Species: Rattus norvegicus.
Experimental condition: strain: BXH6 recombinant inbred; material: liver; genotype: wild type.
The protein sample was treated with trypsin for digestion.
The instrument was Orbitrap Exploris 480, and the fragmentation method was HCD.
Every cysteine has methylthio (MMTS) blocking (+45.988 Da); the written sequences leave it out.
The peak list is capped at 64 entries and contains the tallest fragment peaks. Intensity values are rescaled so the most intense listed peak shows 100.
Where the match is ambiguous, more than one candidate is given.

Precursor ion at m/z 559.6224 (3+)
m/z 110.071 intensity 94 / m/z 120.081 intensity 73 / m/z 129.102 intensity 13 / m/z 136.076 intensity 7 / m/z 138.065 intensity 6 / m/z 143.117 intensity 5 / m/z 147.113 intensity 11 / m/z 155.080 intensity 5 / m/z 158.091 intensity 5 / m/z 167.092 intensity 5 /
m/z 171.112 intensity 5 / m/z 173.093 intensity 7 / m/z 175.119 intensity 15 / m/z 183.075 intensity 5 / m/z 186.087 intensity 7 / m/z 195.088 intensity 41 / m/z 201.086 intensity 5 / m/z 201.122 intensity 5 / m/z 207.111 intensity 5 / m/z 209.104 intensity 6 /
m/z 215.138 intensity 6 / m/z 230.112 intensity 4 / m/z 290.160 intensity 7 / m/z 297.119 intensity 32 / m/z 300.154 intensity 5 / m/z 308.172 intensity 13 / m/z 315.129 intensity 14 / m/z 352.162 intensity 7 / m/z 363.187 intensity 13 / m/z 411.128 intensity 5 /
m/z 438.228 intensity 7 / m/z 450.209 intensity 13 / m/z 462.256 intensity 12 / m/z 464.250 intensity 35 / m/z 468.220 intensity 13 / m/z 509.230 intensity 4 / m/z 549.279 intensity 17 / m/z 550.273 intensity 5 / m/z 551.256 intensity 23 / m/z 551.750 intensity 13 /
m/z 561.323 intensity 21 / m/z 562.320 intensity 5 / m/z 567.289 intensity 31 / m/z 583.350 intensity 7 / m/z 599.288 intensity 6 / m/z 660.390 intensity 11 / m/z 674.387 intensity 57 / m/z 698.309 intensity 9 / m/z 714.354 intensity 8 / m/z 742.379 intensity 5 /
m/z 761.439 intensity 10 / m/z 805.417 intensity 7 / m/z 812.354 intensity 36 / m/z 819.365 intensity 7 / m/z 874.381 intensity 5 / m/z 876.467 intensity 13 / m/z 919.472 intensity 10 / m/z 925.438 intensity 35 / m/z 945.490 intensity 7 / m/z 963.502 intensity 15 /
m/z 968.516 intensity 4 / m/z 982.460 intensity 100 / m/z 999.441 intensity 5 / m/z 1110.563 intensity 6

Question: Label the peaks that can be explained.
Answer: 110.071 -> imm. H, 120.081 -> imm. F, 129.102 -> y1-H2O, 147.113 -> y1, 173.093 -> y3-H2O^2, 209.104 -> b2, 230.112 -> int(ASA), 363.187 -> y3, 450.209 -> b5-H2O, 462.256 -> y4, 468.220 -> b5, 509.230 -> b10^2, 549.279 -> b6-H2O, 561.323 -> y5, 567.289 -> b6, 660.390 -> y6, 714.354 -> b7, 761.439 -> y7, 876.467 -> y8, 945.490 -> y9-H2O, 963.502 -> y9, 999.441 -> b10-H2O, 1110.563 -> y10

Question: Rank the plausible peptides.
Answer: HASATVFSDTVVVSEK
Conf.: near certain
Other contenders: none found
Further peaks fit a co-eluting peptide: HGINCFINR, charge 2, m/z 560.26; its peaks: 175.119 -> y1, 195.088 -> b2, 308.172 -> b3, 698.309 -> y5, 812.354 -> y6, 925.438 -> y7, 982.460 -> y8